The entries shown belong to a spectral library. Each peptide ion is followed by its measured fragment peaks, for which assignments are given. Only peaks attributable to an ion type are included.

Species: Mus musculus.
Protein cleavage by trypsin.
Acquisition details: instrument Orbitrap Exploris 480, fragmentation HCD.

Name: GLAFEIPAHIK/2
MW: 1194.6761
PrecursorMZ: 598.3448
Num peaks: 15
129.10 147 y1-H2O
130.09 145 y1-NH3
143.12 696 a2
171.11 612 b2
191.12 168 int(AF-CO)
219.12 177 int(AF)
242.15 386 b3
277.12 174 int(FE)
306.15 152 int(PAH)
397.26 180 y3
565.35 999 y5
678.44 192 y6
789.47 154 y7-H2O
807.48 364 y7
954.55 173 y8
How sure: confident, 99%